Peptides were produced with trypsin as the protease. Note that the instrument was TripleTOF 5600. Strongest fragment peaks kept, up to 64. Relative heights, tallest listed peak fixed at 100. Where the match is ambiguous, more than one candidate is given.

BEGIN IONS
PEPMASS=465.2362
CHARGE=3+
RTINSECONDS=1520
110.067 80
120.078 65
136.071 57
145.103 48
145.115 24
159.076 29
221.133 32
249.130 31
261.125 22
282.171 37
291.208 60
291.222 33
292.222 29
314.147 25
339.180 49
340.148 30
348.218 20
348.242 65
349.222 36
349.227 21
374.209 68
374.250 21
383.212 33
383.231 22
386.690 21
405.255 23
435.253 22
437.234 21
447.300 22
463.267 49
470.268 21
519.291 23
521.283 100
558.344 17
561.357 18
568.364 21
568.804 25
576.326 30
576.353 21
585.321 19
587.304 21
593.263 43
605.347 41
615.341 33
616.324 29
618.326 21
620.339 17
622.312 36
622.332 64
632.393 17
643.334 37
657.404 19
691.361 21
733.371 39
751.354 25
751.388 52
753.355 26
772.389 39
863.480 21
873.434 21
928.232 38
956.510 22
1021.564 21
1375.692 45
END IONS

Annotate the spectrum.
282.171 is b1, 374.209 is y3, 383.212 is b2, 386.690 is b5^2, 521.283 is y4, 615.341 is a4, 622.332 is y5, 643.334 is b4, 733.371 is y6-H2O, 751.388 is y6, 772.389 is b5, 873.434 is b6

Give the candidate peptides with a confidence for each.
[iTRAQ4plex]-HTPYETFAQR, probability 0.99

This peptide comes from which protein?
Sucrose synthase 6 (SUS6, Q9FX32), residues 227 to 236; it is shared, with other genes numbering 2.

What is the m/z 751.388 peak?
The peak at m/z 751.388 is the ion y6, which here means the last 6 residues (ETFAQR), charge 1+.

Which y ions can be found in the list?
y3, y4, y5 and y6.

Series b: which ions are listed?
b1, b2, b4, b5 and b6.